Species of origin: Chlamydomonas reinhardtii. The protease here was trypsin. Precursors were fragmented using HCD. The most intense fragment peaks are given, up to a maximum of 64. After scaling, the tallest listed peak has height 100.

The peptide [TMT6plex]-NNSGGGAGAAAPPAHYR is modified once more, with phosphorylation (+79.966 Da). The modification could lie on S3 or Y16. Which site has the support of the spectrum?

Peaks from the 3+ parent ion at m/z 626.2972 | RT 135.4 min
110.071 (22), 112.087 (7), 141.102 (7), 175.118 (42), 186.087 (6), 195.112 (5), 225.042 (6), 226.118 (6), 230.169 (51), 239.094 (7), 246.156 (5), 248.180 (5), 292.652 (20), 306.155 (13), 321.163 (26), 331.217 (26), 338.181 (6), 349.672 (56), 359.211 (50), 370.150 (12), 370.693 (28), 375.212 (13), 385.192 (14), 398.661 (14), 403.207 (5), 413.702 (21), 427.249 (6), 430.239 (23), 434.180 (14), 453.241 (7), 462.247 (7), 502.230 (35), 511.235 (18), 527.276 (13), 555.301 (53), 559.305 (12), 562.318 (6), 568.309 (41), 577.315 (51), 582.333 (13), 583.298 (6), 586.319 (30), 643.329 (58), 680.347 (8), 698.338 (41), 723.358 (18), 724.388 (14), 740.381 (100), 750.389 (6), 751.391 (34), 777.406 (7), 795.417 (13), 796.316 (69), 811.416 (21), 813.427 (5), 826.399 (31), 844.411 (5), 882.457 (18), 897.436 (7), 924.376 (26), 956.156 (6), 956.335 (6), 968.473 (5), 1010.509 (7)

Result: site S3, [TMT6plex]-NNS[Phospho]GGGAGAAAPPAHYR. Localization to S3 is in line with y5+ at 643.329, y6+ at 740.381 and b6+ at 796.316; localization to Y16 is not.

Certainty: fairly confident, 90%
Ion assignments: {"immonium H": 110.07, "immonium R-NH3": 112.09, "y1+": 175.12, "internal GGA": 186.09, "intact tag": 230.17, "internal PAH": 306.16, "y2+": 338.18, "y6++": 370.69, "internal PPAH": 403.21, "b3-H3PO4+": 527.28, "y5+": 643.33, "b6-H3PO4+": 698.34, "y6-NH3+": 723.36, "y6+": 740.38, "b6+": 796.32, "y7+": 811.42, "b8-H3PO4+": 826.40, "y8+": 882.46, "b9-H3PO4+": 897.44, "b8+": 924.38, "b10-H3PO4+": 968.47, "y10+": 1010.51}